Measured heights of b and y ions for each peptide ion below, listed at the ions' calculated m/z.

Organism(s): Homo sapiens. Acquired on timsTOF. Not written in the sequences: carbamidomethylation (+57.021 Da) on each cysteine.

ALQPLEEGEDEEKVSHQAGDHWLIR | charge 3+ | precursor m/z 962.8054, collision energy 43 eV
523.32=76 = b5,
587.37=48 = y4,
896.47=58 = y7,
902.96=83 = y15^2,
1095.57=36 = y9,
1182.55=100 = y20^2,
1287.61=38 = y22^2

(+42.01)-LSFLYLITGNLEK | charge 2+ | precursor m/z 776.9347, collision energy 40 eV
276.16=86 = y2,
390.20=42 = b3,
503.28=100 = y4,
503.29=45 = b4,
560.30=68 = y5,
661.35=44 = y6,
666.35=45 = b5,
774.44=85 = y7,
779.43=31 = b6,
887.52=71 = y8,
892.52=25 = b7,
993.57=50 = b8,
1050.58=55 = y9,
1050.59=32 = b9,
1163.67=29 = y10,
1310.74=25 = y11

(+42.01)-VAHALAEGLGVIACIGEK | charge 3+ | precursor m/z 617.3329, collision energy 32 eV
333.18=48 = y3,
350.18=39 = b3,
395.71=45 = y7^2,
396.21=15 = b8^2,
421.22=22 = b4,
446.26=37 = y4,
481.26=66 = b10^2,
534.30=22 = b5,
587.33=21 = b12^2,
605.34=74 = b6,
606.29=47 = y5,
677.33=54 = y6,
734.38=24 = b7,
790.41=54 = y7,
791.40=100 = b8,
889.48=28 = y8,
904.49=25 = b9,
946.50=20 = y9,
961.51=25 = b10,
1060.58=12 = b11